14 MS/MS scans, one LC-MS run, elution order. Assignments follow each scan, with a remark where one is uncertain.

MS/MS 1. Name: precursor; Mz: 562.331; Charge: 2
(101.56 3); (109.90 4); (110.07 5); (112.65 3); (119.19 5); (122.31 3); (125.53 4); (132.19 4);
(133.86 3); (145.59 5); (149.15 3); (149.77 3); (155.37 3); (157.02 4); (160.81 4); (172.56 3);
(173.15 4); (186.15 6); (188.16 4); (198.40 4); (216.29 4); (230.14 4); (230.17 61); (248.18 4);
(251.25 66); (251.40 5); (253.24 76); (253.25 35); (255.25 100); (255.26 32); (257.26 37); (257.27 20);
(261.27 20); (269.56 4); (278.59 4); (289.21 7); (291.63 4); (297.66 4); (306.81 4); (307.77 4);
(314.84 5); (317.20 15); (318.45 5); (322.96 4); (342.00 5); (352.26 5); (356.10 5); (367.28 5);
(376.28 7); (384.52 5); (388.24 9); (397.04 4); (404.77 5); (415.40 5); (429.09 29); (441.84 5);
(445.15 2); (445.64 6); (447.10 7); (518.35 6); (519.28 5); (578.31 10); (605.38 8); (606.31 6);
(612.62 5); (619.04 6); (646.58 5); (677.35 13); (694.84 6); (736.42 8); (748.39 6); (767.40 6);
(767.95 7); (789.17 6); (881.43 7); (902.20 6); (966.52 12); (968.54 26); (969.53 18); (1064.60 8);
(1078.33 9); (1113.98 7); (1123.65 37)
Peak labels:
376.28 y1
518.35 y3
605.38 y4
519.28 b3
606.31 b4
677.35 b5
748.39 b6
578.31 a4
1123.65 p
230.17 intact tag
Putative peptide: [TMT6plex]-MSASAAK[TMT6plex]
Certainty: probable, 85%

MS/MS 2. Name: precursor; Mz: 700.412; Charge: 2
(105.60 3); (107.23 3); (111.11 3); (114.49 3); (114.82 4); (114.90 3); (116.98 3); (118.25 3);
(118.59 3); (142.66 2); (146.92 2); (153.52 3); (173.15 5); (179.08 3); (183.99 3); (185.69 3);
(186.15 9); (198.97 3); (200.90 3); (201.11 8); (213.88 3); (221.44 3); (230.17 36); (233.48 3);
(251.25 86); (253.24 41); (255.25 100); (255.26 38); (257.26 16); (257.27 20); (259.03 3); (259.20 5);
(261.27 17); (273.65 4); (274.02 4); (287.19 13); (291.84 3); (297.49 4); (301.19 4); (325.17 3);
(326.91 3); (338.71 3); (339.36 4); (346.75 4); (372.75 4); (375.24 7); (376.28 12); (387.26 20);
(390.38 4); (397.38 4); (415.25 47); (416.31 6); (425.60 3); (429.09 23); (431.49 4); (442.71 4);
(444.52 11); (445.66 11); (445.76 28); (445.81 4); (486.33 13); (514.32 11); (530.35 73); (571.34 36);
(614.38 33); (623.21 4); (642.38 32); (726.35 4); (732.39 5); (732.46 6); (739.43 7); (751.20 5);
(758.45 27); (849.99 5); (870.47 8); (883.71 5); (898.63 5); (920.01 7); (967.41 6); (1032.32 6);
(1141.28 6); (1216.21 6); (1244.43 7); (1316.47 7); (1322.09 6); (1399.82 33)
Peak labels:
376.28 y1
530.35 y3
758.45 y5
287.19 b1
415.25 b2
514.32 b3
571.34 b4
642.38 b5
739.43 b6
870.47 b7
259.20 a1
387.26 a2
486.33 a3
614.38 a5
1399.82 p
230.17 intact tag
Putative peptide: [TMT6plex]-GQVGAPMPGK[TMT6plex]
Certainty: secure, 99%

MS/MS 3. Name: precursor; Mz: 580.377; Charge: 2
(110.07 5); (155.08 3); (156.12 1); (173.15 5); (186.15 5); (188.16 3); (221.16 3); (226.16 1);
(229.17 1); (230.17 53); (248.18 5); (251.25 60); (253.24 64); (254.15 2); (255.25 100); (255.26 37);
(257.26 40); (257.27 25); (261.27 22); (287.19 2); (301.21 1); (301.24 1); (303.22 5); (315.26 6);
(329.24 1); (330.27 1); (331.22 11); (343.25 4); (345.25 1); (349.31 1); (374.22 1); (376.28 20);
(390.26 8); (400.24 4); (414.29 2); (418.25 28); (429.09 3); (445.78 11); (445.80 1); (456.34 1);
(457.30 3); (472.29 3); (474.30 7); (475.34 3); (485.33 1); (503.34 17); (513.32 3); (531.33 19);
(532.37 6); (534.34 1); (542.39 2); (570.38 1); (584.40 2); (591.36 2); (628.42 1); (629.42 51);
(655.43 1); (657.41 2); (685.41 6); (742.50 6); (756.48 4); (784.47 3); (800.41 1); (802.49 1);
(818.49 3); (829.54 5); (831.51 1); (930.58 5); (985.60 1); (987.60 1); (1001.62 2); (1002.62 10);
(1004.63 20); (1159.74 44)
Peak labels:
376.28 y1
475.34 y2
532.37 y3
629.42 y4
742.50 y5
829.54 y6
331.22 b1
418.25 b2
531.33 b3
685.41 b5
784.47 b6
400.24 b2-H2O
513.32 b3-H2O
303.22 a1
390.26 a2
503.34 a3
657.41 a5
756.48 a6
1159.74 p
254.15 int(PGV)
230.17 intact tag
Putative peptide: [TMT6plex]-TSLPGVK[TMT6plex]
Certainty: secure, 98%

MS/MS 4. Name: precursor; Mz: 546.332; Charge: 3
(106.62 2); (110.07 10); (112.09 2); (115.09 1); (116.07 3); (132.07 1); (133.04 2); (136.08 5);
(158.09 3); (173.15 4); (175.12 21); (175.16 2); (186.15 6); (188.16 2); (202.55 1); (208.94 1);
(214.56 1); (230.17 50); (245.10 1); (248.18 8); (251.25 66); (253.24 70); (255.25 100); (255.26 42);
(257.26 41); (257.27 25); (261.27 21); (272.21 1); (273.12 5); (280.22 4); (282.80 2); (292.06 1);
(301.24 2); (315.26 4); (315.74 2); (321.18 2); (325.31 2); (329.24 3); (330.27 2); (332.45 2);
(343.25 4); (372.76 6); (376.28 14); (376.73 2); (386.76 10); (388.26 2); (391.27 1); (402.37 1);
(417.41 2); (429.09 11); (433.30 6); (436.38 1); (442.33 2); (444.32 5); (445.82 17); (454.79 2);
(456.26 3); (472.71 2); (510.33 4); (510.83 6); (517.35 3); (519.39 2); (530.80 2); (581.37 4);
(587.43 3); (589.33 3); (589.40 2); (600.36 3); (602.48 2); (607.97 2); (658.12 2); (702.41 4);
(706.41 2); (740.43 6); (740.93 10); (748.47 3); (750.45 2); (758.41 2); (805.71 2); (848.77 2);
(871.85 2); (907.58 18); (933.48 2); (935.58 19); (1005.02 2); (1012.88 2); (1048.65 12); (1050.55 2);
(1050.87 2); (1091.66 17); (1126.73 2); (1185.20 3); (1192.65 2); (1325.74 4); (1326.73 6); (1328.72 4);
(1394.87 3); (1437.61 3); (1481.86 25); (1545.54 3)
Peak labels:
175.12 y1
589.33 y5
702.41 y6
1050.55 y9
587.43 b1
386.76 b3++
1048.65 b5
581.37 b6++
158.09 y1-NH3
273.12 y2-NH3
112.09 Imm-R-NH3
136.08 Imm-Y
230.17 intact tag
Putative peptide: [TMT6plex]-K[TMT6plex]GQYILSVDR
Certainty: probable, 90%

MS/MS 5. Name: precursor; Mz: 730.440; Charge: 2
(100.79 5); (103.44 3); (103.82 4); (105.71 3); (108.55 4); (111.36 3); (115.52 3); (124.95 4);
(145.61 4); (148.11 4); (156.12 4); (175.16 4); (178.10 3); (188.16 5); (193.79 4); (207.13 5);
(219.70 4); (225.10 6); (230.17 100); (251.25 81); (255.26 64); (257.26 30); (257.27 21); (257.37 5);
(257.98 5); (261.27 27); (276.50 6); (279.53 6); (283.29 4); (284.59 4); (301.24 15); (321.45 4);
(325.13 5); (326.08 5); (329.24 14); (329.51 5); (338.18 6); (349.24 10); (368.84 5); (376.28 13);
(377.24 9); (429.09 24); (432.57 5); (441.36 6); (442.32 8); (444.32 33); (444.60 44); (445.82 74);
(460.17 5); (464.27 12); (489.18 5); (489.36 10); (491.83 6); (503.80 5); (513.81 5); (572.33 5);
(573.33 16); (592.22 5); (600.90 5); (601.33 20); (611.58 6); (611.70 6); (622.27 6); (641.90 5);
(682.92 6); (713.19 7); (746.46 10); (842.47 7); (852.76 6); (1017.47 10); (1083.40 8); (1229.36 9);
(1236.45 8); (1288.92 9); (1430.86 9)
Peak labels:
376.28 y1
489.36 y2
746.46 y4
377.24 b1
464.27 b2
601.33 b3
842.47 b5
349.24 a1
573.33 a3
230.17 intact tag
Putative peptide: [TMT6plex]-FSHIQELK[TMT6plex]
Certainty: probable, 90%

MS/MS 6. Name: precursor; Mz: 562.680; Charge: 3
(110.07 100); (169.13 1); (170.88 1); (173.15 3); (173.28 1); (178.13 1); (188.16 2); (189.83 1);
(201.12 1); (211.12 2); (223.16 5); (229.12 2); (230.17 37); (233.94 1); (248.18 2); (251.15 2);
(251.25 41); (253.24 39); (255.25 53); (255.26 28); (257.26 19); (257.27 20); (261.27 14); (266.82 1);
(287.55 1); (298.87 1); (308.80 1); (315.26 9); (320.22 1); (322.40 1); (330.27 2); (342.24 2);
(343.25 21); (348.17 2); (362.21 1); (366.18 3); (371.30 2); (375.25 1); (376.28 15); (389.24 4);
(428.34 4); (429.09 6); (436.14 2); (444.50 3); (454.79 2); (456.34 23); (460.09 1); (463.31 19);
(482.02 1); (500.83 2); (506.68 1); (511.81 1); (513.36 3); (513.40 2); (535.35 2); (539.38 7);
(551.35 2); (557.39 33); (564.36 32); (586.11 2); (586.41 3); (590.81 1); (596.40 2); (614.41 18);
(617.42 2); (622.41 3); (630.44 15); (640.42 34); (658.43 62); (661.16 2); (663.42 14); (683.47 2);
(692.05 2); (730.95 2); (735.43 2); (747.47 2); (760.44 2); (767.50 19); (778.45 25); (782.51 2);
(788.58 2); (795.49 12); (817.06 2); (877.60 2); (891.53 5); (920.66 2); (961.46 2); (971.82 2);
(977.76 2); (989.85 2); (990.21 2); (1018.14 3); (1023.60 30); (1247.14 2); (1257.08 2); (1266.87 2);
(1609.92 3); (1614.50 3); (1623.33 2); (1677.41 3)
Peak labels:
376.28 y1
463.31 y2
564.36 y3
663.42 y4
778.45 y5
891.53 y6
343.25 b1
456.34 b2
557.39 b3
658.43 b4
795.49 b5
454.79 b6++
1023.60 b7
223.16 y2-H2O++
760.44 y5-H2O
539.38 b3-H2O
640.42 b4-H2O
389.24 b5-H2O++
315.26 a1
428.34 a2
630.44 a4
767.50 a5
201.12 int(VT)
229.12 int(LD)
251.15 int(HL)
366.18 int(HLD)
110.07 Imm-H
230.17 intact tag
Putative peptide: [TMT6plex]-LITTHLDVTSK[TMT6plex]
Certainty: secure, 99%

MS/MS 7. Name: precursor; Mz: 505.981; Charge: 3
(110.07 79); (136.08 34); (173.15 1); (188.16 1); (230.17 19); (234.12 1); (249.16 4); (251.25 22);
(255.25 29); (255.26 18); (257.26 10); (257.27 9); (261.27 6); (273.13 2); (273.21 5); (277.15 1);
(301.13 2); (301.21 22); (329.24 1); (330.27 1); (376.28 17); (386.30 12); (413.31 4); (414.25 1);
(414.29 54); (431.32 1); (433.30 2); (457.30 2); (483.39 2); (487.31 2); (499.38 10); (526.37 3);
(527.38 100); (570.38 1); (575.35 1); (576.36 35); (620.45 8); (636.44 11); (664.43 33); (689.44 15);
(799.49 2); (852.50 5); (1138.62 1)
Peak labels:
376.28 y1
576.36 y3
689.44 y4
852.50 y5
301.21 b1
414.29 b2
527.38 b3
664.43 b4
414.25 b5++
487.31 y2-H2O
273.21 a1
386.30 a2
499.38 a3
636.44 a4
249.16 int(YI-CO)
273.13 int(HY-CO)
277.15 int(YI)
301.13 int(HY)
110.07 Imm-H
136.08 Imm-Y
230.17 intact tag
Putative peptide: [TMT6plex]-AILHYIAEK[TMT6plex]
Certainty: secure, 99%

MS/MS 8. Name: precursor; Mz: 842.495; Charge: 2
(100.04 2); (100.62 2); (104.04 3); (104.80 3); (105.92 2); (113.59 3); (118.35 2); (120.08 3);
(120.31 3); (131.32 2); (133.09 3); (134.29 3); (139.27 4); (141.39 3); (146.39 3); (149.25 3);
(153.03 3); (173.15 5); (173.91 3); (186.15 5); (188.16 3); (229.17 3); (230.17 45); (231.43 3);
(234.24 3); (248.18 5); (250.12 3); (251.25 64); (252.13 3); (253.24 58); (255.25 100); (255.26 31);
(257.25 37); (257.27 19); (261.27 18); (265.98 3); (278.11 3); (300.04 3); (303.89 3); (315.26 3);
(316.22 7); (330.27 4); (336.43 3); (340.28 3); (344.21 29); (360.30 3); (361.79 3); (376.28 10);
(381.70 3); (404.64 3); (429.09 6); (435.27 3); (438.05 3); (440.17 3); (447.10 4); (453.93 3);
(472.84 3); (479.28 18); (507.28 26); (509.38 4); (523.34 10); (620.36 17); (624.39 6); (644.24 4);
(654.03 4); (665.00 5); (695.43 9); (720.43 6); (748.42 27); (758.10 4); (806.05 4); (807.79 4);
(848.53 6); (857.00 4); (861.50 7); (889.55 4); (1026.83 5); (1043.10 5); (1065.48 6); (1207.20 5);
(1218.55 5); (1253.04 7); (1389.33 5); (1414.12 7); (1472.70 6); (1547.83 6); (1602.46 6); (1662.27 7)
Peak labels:
376.28 y1
523.34 y2
624.39 y3
695.43 y4
344.21 b1
507.28 b2
620.36 b3
748.42 b4
861.50 b5
316.22 a1
479.28 a2
720.43 a4
120.08 Imm-F
230.17 intact tag
Putative peptide: [TMT6plex]-NYLQLQATFK[TMT6plex]
Certainty: secure, 99%

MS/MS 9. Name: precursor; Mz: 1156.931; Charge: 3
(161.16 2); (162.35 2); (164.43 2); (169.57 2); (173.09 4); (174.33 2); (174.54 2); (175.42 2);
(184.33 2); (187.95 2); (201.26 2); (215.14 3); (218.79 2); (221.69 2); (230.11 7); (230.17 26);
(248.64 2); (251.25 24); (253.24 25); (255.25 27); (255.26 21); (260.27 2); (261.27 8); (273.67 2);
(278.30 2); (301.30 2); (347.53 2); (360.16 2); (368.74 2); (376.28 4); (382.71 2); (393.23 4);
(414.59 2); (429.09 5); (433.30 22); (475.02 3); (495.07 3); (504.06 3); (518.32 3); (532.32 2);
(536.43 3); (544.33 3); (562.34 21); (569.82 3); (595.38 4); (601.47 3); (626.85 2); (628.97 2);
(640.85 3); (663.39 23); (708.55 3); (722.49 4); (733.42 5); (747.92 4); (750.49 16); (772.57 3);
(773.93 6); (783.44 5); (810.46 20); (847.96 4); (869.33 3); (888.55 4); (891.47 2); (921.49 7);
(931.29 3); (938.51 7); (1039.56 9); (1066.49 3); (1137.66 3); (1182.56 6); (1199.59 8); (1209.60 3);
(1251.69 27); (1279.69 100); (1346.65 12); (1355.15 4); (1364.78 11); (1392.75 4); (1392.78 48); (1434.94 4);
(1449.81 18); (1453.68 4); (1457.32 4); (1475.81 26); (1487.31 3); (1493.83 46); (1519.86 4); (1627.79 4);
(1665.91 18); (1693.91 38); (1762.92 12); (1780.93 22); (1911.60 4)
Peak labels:
376.28 y1
433.30 y2
562.34 y3
663.39 y4
810.46 y5
938.51 y6
1039.56 y7
1199.59 y8
1346.65 y9
393.23 b1
750.49 b2
532.32 b5++
1279.69 b7
1392.78 b8
1493.83 b9
1693.91 b11
1780.93 b12
544.33 y3-H2O
921.49 y6-NH3
1182.56 y8-NH3
1475.81 b9-H2O
773.93 b10-H2O++
1762.92 b12-H2O
722.49 a2
1251.69 a7
1364.78 a8
1665.91 a11
173.09 int(TA)
215.14 int(IT)
230.11 int(TQ)
230.17 intact tag
Putative peptide: [TMT6plex]-YK[TMT6plex]PESSEITAESITQFC[Carbamidomethyl]TQFTEGK[TMT6plex]
Certainty: secure, 99%

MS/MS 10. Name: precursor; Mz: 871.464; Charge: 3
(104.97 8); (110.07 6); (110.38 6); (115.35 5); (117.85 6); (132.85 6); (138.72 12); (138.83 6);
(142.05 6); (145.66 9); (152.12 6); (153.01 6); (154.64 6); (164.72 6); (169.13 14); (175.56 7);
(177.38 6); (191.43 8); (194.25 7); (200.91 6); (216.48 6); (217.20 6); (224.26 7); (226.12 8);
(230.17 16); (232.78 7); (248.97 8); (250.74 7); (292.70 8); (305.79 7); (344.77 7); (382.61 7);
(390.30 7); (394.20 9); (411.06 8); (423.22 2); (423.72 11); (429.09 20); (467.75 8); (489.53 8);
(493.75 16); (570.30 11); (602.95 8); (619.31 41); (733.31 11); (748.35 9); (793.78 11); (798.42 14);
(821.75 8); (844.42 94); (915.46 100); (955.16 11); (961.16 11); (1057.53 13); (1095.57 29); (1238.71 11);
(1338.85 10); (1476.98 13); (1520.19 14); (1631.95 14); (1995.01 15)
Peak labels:
619.31 b4
844.42 b7
915.46 b8
1057.53 b10
570.30 y5-CH4SO
1095.57 y10-CH4SO
226.12 int(PAG)
230.17 intact tag
Putative peptide: [TMT6plex]-NSGMPAGAAAVAILPVTLDTPM[Oxidation]NR
Certainty: uncertain, 60%

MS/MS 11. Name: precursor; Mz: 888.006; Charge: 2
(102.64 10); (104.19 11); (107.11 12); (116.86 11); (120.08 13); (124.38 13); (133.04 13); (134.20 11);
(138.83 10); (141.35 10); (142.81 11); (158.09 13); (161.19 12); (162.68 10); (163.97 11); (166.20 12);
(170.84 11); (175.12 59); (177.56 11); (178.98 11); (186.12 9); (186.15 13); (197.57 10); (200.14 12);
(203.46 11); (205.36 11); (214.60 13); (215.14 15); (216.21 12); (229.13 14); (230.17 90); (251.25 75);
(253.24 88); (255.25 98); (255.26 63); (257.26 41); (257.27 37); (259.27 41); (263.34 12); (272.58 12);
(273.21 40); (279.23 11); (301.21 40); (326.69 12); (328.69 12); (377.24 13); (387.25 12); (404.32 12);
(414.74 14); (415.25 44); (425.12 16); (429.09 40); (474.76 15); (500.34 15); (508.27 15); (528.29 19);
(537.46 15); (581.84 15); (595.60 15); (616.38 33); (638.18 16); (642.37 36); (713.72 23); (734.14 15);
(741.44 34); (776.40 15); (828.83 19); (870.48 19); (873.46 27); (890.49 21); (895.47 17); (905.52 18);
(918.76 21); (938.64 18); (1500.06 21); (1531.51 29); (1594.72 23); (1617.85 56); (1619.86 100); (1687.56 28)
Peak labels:
175.12 y1
905.52 y8
301.21 b1
415.25 b2
642.37 b4
741.44 b5
870.48 b6
158.09 y1-NH3
229.13 y2-NH3
273.21 a1
387.25 a2
500.34 a3
120.08 Imm-F
230.17 intact tag
Putative peptide: [TMT6plex]-ANINVENAFLTLAR
Certainty: probable, 90%

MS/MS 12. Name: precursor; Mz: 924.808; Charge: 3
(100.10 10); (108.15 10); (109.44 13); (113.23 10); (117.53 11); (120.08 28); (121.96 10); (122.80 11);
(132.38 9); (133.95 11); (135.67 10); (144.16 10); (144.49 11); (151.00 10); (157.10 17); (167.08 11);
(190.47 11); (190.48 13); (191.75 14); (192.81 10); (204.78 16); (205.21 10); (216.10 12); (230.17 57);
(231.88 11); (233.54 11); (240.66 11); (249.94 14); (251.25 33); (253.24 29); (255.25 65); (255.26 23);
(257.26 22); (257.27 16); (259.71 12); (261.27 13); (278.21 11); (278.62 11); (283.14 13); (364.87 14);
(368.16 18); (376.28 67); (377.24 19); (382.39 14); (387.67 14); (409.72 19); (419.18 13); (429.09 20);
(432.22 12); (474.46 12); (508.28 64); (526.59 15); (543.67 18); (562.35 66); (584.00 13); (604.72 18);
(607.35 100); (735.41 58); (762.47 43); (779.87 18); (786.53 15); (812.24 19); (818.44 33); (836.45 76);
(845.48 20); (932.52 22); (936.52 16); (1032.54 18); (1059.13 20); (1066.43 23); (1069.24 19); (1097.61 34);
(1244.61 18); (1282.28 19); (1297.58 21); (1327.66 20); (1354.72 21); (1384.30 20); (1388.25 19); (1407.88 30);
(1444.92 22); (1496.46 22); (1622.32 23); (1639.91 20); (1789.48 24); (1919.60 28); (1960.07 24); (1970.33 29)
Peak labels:
376.28 y1
562.35 y2
762.47 y4
377.24 b1
508.28 b2
607.35 b3
735.41 b4
836.45 b5
818.44 b5-H2O
932.52 b6-NH3
120.08 Imm-F
230.17 intact tag
Putative peptide: [TMT6plex]-FMVQTIFAPSNNSDNDSLWK[TMT6plex]
Certainty: probable, 90%

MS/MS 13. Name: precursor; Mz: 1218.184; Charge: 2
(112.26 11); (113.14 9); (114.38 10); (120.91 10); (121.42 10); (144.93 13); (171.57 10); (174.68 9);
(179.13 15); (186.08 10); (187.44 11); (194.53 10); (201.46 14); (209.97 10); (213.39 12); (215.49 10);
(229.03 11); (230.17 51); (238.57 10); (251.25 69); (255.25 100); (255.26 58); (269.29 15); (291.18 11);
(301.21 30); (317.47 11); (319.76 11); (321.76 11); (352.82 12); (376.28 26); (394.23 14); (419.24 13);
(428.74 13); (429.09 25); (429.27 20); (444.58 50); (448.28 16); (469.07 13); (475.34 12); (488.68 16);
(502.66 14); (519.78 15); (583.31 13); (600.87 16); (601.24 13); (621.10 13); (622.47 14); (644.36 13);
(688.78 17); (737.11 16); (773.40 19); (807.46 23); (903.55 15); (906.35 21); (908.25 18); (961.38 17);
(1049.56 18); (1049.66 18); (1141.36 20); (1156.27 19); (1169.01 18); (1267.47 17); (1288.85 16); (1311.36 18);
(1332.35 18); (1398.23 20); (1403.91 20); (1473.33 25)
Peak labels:
376.28 y1
475.34 y2
807.46 y5
301.21 b1
429.27 b2
644.36 b5
773.40 b6
230.17 intact tag
Putative peptide: [TMT6plex]-AQGTGELTTLLNSIC[Carbamidomethyl]TAVK[TMT6plex]
Certainty: probable, 90%

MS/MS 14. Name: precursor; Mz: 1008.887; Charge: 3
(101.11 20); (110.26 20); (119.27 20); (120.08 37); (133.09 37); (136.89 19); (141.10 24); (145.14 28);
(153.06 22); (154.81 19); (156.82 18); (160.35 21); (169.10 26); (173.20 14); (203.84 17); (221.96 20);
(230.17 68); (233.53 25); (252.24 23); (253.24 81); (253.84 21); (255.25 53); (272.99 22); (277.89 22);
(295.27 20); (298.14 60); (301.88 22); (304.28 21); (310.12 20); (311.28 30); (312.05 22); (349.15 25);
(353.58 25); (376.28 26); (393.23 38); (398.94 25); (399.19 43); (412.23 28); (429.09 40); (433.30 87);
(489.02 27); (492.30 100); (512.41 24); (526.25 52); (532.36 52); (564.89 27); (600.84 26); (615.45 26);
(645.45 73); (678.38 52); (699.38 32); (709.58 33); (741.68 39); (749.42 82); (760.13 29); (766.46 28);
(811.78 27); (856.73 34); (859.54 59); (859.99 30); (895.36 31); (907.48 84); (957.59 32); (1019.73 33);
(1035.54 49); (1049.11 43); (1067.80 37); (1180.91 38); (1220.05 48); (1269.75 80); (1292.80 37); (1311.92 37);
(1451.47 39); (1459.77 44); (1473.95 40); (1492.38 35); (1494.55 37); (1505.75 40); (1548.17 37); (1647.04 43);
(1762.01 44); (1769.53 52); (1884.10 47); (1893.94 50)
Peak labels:
376.28 y1
433.30 y2
532.36 y3
645.45 y4
859.54 y6
1269.75 y10
393.23 b1
492.30 b2
678.38 b3
749.42 b4
907.48 b6
1035.54 b8
298.14 int(PAE)
349.15 int(FNS)
399.19 int(TPAE)
526.25 int(PAEID)
120.08 Imm-F
230.17 intact tag
Putative peptide: [TMT6plex]-YVWAASAGGTFNSITPAEIDVLVGK[TMT6plex]
Certainty: secure, 99%

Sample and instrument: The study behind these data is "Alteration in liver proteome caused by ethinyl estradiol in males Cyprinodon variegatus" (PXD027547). Species of origin: Cyprinodon variegatus. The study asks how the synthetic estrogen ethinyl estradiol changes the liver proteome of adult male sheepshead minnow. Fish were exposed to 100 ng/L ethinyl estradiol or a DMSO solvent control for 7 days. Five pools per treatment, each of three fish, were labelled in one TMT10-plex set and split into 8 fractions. Experimental condition: run type: fraction series; material: liver; sex: male; TMT mix: 5 ethinyl estradiol 100 ng/L pools and 5 solvent control (DMSO) pools; time: 7 days exposure. Proteins were subjected to digestion with trypsin. The instrument was LTQ Orbitrap Elite.